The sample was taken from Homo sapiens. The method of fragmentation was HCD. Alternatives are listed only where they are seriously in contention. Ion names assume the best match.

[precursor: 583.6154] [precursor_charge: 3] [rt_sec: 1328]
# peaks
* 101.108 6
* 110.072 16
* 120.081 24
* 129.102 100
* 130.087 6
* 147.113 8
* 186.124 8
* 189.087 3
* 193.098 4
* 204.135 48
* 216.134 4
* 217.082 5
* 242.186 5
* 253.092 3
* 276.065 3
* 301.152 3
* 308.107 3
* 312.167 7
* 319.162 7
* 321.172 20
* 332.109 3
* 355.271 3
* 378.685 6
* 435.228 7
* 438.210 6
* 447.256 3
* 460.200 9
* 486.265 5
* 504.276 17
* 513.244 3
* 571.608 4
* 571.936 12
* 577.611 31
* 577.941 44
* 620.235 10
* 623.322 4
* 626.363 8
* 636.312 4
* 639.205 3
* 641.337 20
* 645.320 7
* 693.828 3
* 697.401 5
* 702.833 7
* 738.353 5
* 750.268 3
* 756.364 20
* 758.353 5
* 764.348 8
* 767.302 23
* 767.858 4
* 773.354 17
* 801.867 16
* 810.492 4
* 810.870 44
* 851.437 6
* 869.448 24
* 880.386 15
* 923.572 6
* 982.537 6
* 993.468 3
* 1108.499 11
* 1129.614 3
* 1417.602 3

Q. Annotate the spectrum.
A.
- 147.113: y1
- 204.135: y2
- 319.162: y3
- 447.256: y4
- 504.276: y5
- 641.337: y6
- 321.172: y6²⁺
- 756.364: y7
- 378.685: y7²⁺
- 869.448: y8
- 435.228: y8²⁺
- 982.537: y9
- 645.320: y11²⁺
- 702.833: y12²⁺
- 810.870: y14²⁺
- 216.134: b2
- 460.200: b4
- 620.235: b5
- 767.302: b6
- 880.386: b7
- 993.468: b8
- 1108.499: b9
- 773.354: b13²⁺
- 801.867: b14²⁺
- 129.102: y1-H2O
- 130.087: y1-NH3
- 186.124: y2-H2O
- 301.152: y3-H2O
- 486.265: y5-H2O
- 623.322: y6-H2O
- 312.167: y6-H2O²⁺
- 738.353: y7-H2O
- 851.437: y8-H2O
- 636.312: y11-H2O²⁺
- 693.828: y12-H2O²⁺
- 758.353: y13-H2O²⁺
- 764.348: b13-H2O²⁺
- 101.108: a1
- 577.611: p-H2O³⁺
- 577.941: p-NH3³⁺
- 189.087: SE-CO internal
- 217.082: SE internal
- 253.092: DH internal
- 276.065: DC[Carbamidomethyl] internal
- 308.107: C[Carbamidomethyl]F internal
- 332.109: SED internal
- 438.210: DHGK internal
- 110.072: Imm-H
- 120.081: Imm-F

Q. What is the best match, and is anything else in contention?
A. KSEDC[Carbamidomethyl]FILDHGKDGK - 99%

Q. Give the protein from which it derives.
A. Gelsolin (GSN, P06396), residues 327 to 341.

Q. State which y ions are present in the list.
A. y1, y2, y3, y4, y5, y6, y7, y8, y9, y11, y12 and y14.

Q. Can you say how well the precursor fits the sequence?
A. A theoretical m/z of 583.6139 puts the error at +2.5 ppm.

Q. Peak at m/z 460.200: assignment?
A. Peak m/z 460.200 -> b4: the first 4 residues (KSED), charge 1+.